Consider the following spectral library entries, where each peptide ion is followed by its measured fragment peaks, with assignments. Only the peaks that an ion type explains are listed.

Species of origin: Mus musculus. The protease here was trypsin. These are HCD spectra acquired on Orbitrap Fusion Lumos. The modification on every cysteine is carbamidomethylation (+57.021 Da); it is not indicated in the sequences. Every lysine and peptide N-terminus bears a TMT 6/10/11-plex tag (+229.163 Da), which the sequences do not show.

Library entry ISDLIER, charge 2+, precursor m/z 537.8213
[
158.092|8 <y1-NH3>;
175.119|52 <y1>;
230.170|15 <tag ion>;
287.135|14 <y2-NH3>;
304.162|9 <y2>;
400.219|7 <y3-NH3>;
417.246|9 <y3>;
513.303|5 <y4-NH3>;
527.303|7 <b3-H2O>;
528.816|7 <precursor-H2O++>;
529.318|8 <precursor-H2O++ M+1>;
530.330|100 <y4>;
545.313|27 <b3>;
628.330|5 <y5-NH3>;
645.356|27 <y5>;
658.397|15 <b4>;
743.487|4 <a5>;
771.480|4 <b5>
]
Probability: 99%

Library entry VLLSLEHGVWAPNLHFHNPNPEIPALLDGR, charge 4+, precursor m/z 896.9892
[
195.087|13 <int(HG)>;
212.103|18 <int(PN)>;
227.102|10 <int(PE)>;
230.170|18 <tag ion>;
232.140|55 <y2>;
252.109|9 <int(HN)>;
282.181|6 <int(IPA)>;
285.134|11 <int(HF)>;
294.156|7 <int(HGV)>;
301.244|7 <a1>;
325.187|9 <int(PNL)>;
329.238|17 <b1>;
340.186|7 <int(PEI)>;
438.198|5 <int(PNPE)>;
442.322|17 <b2>;
462.246|5 <int(PNLH)>;
510.292|6 <int(PALLD)>;
511.316|38 <b7++>;
539.827|86 <b8++>;
555.407|24 <b3>;
589.361|32 <b9++>;
609.314|12 <int(PNLHF)>;
624.427|15 <b4-H2O>;
642.439|42 <b4>;
682.399|12 <b10++>;
717.919|29 <b11++>;
724.398|7 <y7-NH3>;
727.528|6 <a5>;
737.511|11 <b5-H2O>;
741.425|55 <y7>;
746.375|8 <int(PNLHFH)>;
755.523|28 <b5>;
823.467|12 <b13++>;
854.509|21 <y8>;
856.570|10 <a6>;
880.007|7 <b14++>;
884.565|100 <b6>;
1078.645|7 <b8>;
1080.604|50 <y10>;
1177.715|7 <b9>;
1178.720|7 <b9 M+1>;
1291.700|88 <y12>;
1363.795|6 <b10>;
1405.744|19 <y13>;
1434.830|8 <b11>;
1542.802|12 <y14>;
1543.801|13 <y14 M+1>;
1689.876|5 <y15>;
1690.871|8 <y15 M+1>
]
Probability: 99%

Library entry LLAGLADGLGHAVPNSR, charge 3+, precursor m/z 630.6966
[
167.093|21 <int(GH-CO)>;
175.119|13 <y1>;
181.108|6 <int(HA-CO)>;
195.088|19 <int(GH)>;
209.103|15 <int(HA)>;
212.103|11 <int(PN)>;
230.170|44 <tag ion>;
242.150|5 <int(LAG)>;
244.093|6 <int(ADG)>;
266.125|23 <int(GHA)>;
299.135|6 <int(PNS)>;
308.172|10 <int(LGH)>;
315.260|16 <a1>;
343.254|33 <b1>;
359.168|6 <y3-NH3>;
365.194|8 <int(GLGH)>;
390.709|17 <y7++>;
419.221|7 <y8++>;
456.220|34 <y4-NH3>;
456.339|37 <b2>;
473.247|97 <y4>;
527.376|30 <b3>;
572.315|61 <y5>;
584.397|88 <b4>;
624.371|6 <b11++>;
625.028|5 <precursor-NH3+++>;
643.352|100 <y6>;
669.486|18 <a5>;
697.481|62 <b5>;
768.518|16 <b6>;
780.411|20 <y7>;
837.433|41 <y8>;
883.545|43 <b7>;
940.566|56 <b8>;
950.517|6 <y9>;
1007.537|11 <y10>;
1025.654|9 <a9>;
1053.652|13 <b9>;
1110.672|32 <b10>;
1122.565|8 <y11>
]
Probability: 99%

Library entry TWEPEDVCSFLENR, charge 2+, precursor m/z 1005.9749
[
120.081|22 <imm. F>;
159.092|9 <imm. W>;
175.119|24 <y1>;
230.170|100 <tag ion>;
272.135|20 <y2-NH3>;
289.162|44 <y2>;
303.223|25 <a1>;
331.218|70 <b1>;
342.129|25 <int(PED)>;
418.204|11 <y3>;
441.199|10 <int(PEDV)>;
489.302|20 <a2>;
517.297|23 <b2>;
618.345|24 <a3>;
646.339|62 <b3>;
872.433|9 <b5>;
925.420|13 <y7>;
926.423|15 <y7 M+1>;
987.462|41 <b6>;
988.464|50 <b6 M+1>;
1024.487|64 <y8>;
1086.532|10 <b7>;
1087.535|10 <b7 M+1>;
1139.516|19 <y9>;
1140.516|22 <y9 M+1>;
1348.586|8 <y11-NH3>;
1349.589|12 <y11-NH3 M+1>;
1365.609|58 <y11>;
1494.650|9 <y12>;
1680.734|11 <y13>
]
Probability: 99%

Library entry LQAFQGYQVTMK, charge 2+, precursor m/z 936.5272
[
120.081|42 <imm. F>;
136.076|12 <imm. Y>;
230.170|100 <tag ion>;
315.259|15 <a1>;
343.254|26 <b1>;
376.276|36 <y1>;
471.313|26 <b2>;
507.317|13 <y2>;
514.357|8 <a3>;
542.351|21 <b3>;
608.365|19 <y3>;
661.424|7 <a4>;
689.420|16 <b4>;
707.432|12 <y4>;
789.483|6 <a5>;
817.479|23 <b5>;
818.464|11 <y5-NH3>;
835.493|8 <y5>;
874.499|18 <b6>;
981.521|10 <y6-NH3>;
998.554|7 <y6>;
1009.567|11 <a7>;
1037.564|13 <b7>;
1055.578|20 <y7>;
1137.620|6 <a8>;
1165.622|22 <b8>;
1183.632|7 <y8>;
1264.691|10 <b9>;
1330.708|10 <y9>;
1401.744|8 <y10>;
1529.806|6 <y11>
]
Probability: 99%

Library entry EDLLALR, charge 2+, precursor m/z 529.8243
[
157.134|7 <int(LA-CO)>;
158.092|15 <y1-NH3>;
175.119|73 <y1>;
185.128|6 <int(LA)>;
227.175|3 <int(LL)>;
229.118|3 <int(DL)>;
230.170|20 <tag ion>;
271.177|17 <y2-NH3>;
288.203|6 <y2>;
298.213|4 <int(LLA)>;
331.218|8 <a1>;
342.202|3 <int(DLL)>;
342.214|8 <y3-NH3>;
359.213|11 <b1>;
359.240|7 <y3>;
413.240|4 <int(DLLA)>;
455.298|3 <y4-NH3>;
472.324|9 <y4>;
474.240|83 <b2>;
520.819|5 <precursor-H2O++>;
559.329|8 <a3>;
585.409|73 <y5>;
587.324|92 <b3>;
672.413|16 <a4>;
683.409|4 <y6-NH3>;
700.408|93 <b4>;
743.450|10 <a5>;
771.445|100 <b5>;
856.533|3 <a6>;
884.528|11 <b6>
]
Probability: 90%
Other contenders: EDILALR, 10%